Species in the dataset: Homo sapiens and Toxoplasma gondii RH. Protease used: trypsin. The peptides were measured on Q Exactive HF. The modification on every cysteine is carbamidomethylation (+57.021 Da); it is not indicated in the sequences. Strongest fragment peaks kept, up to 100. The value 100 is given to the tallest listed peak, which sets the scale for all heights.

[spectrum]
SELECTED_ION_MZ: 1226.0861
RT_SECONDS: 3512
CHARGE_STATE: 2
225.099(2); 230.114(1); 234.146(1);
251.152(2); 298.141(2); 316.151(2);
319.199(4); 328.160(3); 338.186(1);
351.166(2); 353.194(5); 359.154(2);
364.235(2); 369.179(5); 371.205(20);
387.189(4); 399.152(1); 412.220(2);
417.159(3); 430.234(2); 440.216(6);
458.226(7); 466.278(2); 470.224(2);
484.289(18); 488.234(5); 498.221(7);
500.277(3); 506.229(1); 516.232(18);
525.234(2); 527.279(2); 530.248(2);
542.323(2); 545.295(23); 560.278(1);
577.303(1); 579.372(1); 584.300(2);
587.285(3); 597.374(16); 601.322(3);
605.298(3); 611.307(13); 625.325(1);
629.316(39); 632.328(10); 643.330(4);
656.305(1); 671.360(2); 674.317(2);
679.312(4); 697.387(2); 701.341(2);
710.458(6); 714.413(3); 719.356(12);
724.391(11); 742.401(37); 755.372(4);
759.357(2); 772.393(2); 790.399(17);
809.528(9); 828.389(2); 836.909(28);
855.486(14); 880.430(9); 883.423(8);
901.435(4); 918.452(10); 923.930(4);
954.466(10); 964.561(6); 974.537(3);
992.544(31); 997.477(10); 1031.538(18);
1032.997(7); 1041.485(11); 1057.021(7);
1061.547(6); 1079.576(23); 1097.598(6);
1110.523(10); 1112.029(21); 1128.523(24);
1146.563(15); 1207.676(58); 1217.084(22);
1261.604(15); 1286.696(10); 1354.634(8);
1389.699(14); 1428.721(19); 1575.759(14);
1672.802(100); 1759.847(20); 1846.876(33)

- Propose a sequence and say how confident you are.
  EVSAAFSSPGEKDDLQASSPETAK
How sure: 0.99

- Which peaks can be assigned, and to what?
  1672.802,y16+
1846.876,y18+
836.909,y16++
545.295,y5+
1217.084,p-H2O++
1112.029,y22++
1759.847,y17+
1031.538,y10+
790.399,y8+
1146.563,y11+
1261.604,y12+
1389.699,y13+
1575.759,y15+
719.356,y7+
918.452,y9+
997.477,y19++
632.328,y6+
880.430,y17++
1032.997,y20++
458.226,b5+
440.216,b5-H2O+
369.179,b4-H2O+
923.930,y18++
901.435,y9-NH3+
387.189,b4+
319.199,y3+
587.285,b6-H2O+
605.298,b6+
828.389,y16-NH3++
527.279,y5-H2O+
298.141,b3-H2O+
412.220,int PGEK
430.234,y4-H2O+
674.317,b7-H2O+
772.393,y8-H2O+
701.341,y7-H2O+
316.151,b3+
577.303,a6+
230.114,int SAA

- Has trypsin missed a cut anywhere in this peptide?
  Missed sites: 1, after K12.

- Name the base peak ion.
  m/z 1672.802 is identified as y16+, representing the last 16 residues (PGEKDDLQASSPETAK), charge 1+.

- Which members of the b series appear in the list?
  b3, b4, b5 and b6.

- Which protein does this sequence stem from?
  Putative eIF4-gamma/eIF5/eIF2b-epsilon carboxy-terminal domain protein (BN1205_100380, B9PJ24, Toxoplasma gondii), residues 360 to 383.